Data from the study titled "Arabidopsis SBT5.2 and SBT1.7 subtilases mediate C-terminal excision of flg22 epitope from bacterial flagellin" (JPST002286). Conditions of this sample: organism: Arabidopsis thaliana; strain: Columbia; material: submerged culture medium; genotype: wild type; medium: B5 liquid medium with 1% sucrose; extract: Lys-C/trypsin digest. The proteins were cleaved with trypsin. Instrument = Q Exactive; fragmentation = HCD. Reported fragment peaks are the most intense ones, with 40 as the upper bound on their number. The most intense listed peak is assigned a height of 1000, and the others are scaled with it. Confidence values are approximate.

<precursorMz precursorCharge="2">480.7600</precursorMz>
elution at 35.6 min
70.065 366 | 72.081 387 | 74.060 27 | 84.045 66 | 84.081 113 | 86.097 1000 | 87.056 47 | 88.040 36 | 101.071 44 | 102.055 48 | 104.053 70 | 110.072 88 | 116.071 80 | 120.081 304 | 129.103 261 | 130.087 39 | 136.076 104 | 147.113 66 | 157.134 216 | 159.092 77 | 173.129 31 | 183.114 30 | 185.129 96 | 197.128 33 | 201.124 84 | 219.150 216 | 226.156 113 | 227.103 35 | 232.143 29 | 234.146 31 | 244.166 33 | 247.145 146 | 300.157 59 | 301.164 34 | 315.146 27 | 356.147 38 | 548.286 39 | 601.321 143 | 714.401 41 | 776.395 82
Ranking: {"LADLWQSK": "99%"}
Mass error: -2.3 ppm | Explained intensity: 47% | Stretches of unproven order: L1-A2, W5-Q6
Interpreted peaks: {"84.045": "imm(Q-NH3)", "84.081": "imm(K-NH3)", "86.097": "imm(L/I)", "88.040": "imm(D)", "101.071": "imm(Q)", "129.103": "y1-H2O", "130.087": "y1-NH3", "147.113": "y1", "157.134": "a2", "159.092": "imm(W)", "185.129": "b2", "234.146": "y2", "300.157": "b3", "548.286": "y4", "776.395": "y6"}